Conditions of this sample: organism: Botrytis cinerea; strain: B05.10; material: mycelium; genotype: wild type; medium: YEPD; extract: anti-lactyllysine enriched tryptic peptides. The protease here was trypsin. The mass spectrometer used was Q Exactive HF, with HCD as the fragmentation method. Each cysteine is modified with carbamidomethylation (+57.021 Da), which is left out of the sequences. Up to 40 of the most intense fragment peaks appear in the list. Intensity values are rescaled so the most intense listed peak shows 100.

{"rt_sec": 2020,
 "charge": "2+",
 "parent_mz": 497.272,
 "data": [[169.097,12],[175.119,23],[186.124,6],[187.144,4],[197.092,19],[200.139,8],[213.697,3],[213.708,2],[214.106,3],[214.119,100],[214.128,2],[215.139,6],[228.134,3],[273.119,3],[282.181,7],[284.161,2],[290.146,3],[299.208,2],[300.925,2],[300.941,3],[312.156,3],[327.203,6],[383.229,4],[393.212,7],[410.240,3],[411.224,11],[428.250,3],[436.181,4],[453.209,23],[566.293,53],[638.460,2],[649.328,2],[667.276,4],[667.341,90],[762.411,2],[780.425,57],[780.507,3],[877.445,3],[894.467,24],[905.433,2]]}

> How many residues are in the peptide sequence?
Residue count: 8.

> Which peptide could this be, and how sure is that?
VNITIYDR
Probability: 99%

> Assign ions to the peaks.
y1+ = 175.119; a2+ = 186.124; int. IT-CO = 187.144; b2-NH3+ = 197.092; int. NI-CO = 200.139; b2+ = 214.119; int. IT = 215.139; int. NI = 228.134; y2-NH3+ = 273.119; y2+ = 290.146; a3+ = 299.208; b3+ = 327.203; b4-H2O+ = 410.240; b4-NH3+ = 411.224; b4+ = 428.250; y3-NH3+ = 436.181; y3+ = 453.209; y4+ = 566.293; y5-H2O+ = 649.328; y5+ = 667.341; y6-H2O+ = 762.411; y6+ = 780.425; y7-NH3+ = 877.445; y7+ = 894.467

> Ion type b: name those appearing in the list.
b2, b3 and b4.